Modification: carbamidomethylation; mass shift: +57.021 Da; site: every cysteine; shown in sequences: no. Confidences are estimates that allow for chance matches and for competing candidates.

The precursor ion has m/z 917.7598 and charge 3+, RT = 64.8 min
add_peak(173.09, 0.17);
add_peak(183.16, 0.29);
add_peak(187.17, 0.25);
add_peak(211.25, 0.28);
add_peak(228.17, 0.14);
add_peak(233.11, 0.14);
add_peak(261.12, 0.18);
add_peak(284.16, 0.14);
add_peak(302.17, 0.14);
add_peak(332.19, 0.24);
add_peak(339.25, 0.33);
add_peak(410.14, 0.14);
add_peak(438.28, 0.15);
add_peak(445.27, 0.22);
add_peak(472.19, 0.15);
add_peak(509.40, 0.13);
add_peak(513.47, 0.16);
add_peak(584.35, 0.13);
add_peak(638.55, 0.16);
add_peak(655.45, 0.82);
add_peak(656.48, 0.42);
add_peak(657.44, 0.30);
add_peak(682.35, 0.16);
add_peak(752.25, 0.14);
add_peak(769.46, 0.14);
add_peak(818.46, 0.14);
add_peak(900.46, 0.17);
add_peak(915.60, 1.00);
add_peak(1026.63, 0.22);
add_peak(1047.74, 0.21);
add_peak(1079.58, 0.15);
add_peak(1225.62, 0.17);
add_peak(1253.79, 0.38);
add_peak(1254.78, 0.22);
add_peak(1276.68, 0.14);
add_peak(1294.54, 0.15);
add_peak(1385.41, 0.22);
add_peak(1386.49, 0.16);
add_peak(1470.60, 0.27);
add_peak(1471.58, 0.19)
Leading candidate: GDEGDAIDDGEECIPLQPYPLLNAK plus a sodium ion in place of a proton (+21.982 Da), site not determined (about even)
Neutral mass: 2750.258 Da
Peak assignments:
add_peak(173.09, 0.17) <b2>;
add_peak(183.16, 0.29) <unassigned>;
add_peak(187.17, 0.25) <unassigned>;
add_peak(211.25, 0.28) <unassigned>;
add_peak(228.17, 0.14) <unassigned>;
add_peak(233.11, 0.14) <unassigned>;
add_peak(261.12, 0.18) <unassigned>;
add_peak(284.16, 0.14) <b3-H2O>;
add_peak(302.17, 0.14) <b3>;
add_peak(332.19, 0.24) <y3>;
add_peak(339.25, 0.33) <unassigned>;
add_peak(410.14, 0.14) <unassigned>;
add_peak(438.28, 0.15) <unassigned>;
add_peak(445.27, 0.22) <y4>;
add_peak(472.19, 0.15) <unassigned>;
add_peak(509.40, 0.13) <unassigned>;
add_peak(513.47, 0.16) <unassigned>;
add_peak(584.35, 0.13) <unassigned>;
add_peak(638.55, 0.16) <unassigned>;
add_peak(655.45, 0.82) <y6>;
add_peak(656.48, 0.42) <y6 isotope>;
add_peak(657.44, 0.30) <unassigned>;
add_peak(682.35, 0.16) <unassigned>;
add_peak(752.25, 0.14) <unassigned>;
add_peak(769.46, 0.14) <unassigned>;
add_peak(818.46, 0.14) <y7>;
add_peak(900.46, 0.17) <unassigned>;
add_peak(915.60, 1.00) <y8>;
add_peak(1026.63, 0.22) <y9-NH3>;
add_peak(1047.74, 0.21) <y18 2+>;
add_peak(1079.58, 0.15) <unassigned>;
add_peak(1225.62, 0.17) <y22 2+>;
add_peak(1253.79, 0.38) <y11>;
add_peak(1254.78, 0.22) <y11 isotope>;
add_peak(1276.68, 0.14) <unassigned>;
add_peak(1294.54, 0.15) <unassigned>;
add_peak(1385.41, 0.22) <b13>;
add_peak(1386.49, 0.16) <b13 isotope>;
add_peak(1470.60, 0.27) <unassigned>;
add_peak(1471.58, 0.19) <unassigned>

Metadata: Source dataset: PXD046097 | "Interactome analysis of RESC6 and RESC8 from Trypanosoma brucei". The sample was obtained from Trypanosoma brucei. Experimental condition: strain: procyclic form 29-13; material: mitochondrial extract; extract: streptavidin pulldown of biotinylated proteins; genotype: RESC8-TurboID, RESC14 RNAi. Digestion of the proteins employed trypsin. For these measurements the instrument was Orbitrap Fusion Lumos and fragmentation was done by HCD. MS2 resolution: low (0.5 m/z tolerance).